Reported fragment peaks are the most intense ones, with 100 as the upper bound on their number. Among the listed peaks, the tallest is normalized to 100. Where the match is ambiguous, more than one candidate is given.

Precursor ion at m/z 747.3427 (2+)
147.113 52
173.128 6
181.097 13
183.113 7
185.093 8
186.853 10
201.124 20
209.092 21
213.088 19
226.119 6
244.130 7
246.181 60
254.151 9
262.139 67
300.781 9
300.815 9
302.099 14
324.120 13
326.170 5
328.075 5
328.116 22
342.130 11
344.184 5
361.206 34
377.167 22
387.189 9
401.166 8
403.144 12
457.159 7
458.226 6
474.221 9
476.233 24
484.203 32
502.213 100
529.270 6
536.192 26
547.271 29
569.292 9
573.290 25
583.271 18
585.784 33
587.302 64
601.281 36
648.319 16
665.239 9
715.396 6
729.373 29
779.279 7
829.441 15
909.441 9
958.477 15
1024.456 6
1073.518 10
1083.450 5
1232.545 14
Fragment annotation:
y1: 147.113
a2: 181.097
b2: 209.092
y2-H2O: 244.130
y2: 262.139
b3: 324.120
internal PLD: 326.170
internal DPD: 328.116
internal PDE: 342.130
y3: 377.167
internal DPDE: 457.159
b5: 536.192
y5-H2O: 569.292
y10^2: 585.784
y5: 587.302
b6: 665.239
y6: 715.396
b7: 779.279
y7: 829.441
y8: 958.477
y9: 1073.518
b11: 1232.545
Proposed peptide: [Gln->pyro-Glu]-QPDPDENKPLDDK - 99%
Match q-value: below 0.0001
Source protein: Calpastatin (Cast, P27321)
Observed mass: 1492.671 Da

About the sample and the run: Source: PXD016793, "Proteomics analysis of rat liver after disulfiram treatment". The analysed material came from Rattus norvegicus. Experimental condition: strain: Sprague-Dawley; material: liver; treatment: disulfiram; dose: 100 mg/kg body weight; medium: standard diet; time: 12 weeks. Peptides were generated by digestion with trypsin. Spectra were recorded on Q Exactive using HCD fragmentation.